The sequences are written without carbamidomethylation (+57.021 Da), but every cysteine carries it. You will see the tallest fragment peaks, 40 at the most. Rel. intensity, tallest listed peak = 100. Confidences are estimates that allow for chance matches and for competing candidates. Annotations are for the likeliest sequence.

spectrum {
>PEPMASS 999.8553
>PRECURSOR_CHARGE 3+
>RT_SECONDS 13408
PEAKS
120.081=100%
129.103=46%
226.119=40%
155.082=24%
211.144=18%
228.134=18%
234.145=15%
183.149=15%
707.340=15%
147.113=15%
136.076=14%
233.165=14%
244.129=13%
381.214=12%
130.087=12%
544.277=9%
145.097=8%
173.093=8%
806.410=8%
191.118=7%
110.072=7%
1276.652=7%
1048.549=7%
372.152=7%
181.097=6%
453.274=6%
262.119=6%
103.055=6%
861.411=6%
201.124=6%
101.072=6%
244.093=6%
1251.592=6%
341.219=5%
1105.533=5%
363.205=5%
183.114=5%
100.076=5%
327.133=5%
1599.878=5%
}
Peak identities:
y1: 147.113
y2: 234.145
y3: 381.214
y4: 544.277
y5: 707.340
y6: 806.410
y8: 1048.549
y10: 1276.652
y13: 1599.878
b2: 173.093
b3: 244.129
b8: 861.411
b11: 1251.592
y1-H2O: 129.103
y1-NH3: 130.087
y3-H2O: 363.205
b2-H2O: 155.082
b3-H2O: 226.119
a2: 145.097
internal-PL-CO: 183.149
internal-PL: 211.144
internal-QV: 228.134
internal-NE: 244.093
internal-FN: 262.119
internal-YY: 327.133
internal-NEQ: 372.152
internal-PLIE: 453.274
immonium Q: 101.072
immonium F: 120.081
immonium Y: 136.076
Peptide call: ATAFNEQVDKFFPLIEVNKVYYFSK (0.99)
Calculated mass: 2996.5324 Da
Intensity explained: 87%
Bond coverage: 13 of 24
Protein match: Replication protein A 70 kDa DNA-binding subunit (RPA1, P27694)
Position in protein: 235-259
Protein's organism: Homo sapiens
Neutral mass: 2996.544 Da

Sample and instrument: Sample source (organism): Homo sapiens. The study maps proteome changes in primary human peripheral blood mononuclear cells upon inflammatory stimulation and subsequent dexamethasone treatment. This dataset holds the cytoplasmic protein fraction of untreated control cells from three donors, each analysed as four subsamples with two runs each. Conditions of this sample: material: peripheral blood mononuclear cells; treatment: untreated control; extract: cytoplasmic proteins; method: LC-MS/MS, Q Exactive. The digesting enzyme was trypsin. Tandem mass spectra were obtained by HCD.